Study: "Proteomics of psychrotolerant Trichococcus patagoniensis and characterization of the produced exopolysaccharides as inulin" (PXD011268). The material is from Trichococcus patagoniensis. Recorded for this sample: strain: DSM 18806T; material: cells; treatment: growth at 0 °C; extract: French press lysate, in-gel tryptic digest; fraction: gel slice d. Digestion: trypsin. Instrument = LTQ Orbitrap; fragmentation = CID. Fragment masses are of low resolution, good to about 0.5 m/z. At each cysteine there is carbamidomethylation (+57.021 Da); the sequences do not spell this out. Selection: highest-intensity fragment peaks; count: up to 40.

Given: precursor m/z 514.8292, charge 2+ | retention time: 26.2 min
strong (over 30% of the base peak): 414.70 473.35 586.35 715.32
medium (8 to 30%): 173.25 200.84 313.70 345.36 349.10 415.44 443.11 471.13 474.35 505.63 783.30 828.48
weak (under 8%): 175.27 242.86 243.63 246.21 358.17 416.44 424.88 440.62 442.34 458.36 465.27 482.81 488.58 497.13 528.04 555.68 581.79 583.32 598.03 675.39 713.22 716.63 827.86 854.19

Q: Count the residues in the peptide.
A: 9 residues long.

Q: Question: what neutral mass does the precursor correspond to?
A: 1027.644 Da, where the mass equals 2 times (m/z − 1.00728).

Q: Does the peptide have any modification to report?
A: No, nothing to report.

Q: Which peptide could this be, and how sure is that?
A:
- SLIEIKVAR - high

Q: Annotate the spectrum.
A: {"y7²⁺": 414.70, "y6": 715.32, "y5": 586.35, "y4": 473.35, "y3": 345.36, "y7": 828.48, "a2": 173.25, "b4": 443.11, "y6-H2O²⁺": 349.10, "prec-H2O²⁺": 505.63, "y8²⁺": 471.13, "b2": 200.84, "y4 M+1": 474.35, "b7": 783.30, "y6²⁺": 358.17, "y2": 246.21}

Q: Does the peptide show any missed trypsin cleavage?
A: Total missed: 1 (after K6).

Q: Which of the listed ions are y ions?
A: y2, y3, y4, y5, y6, y7 and y8.

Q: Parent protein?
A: Large ribosomal subunit protein uL3 (rplC, A0A2T5IPA3), residues 199 to 207.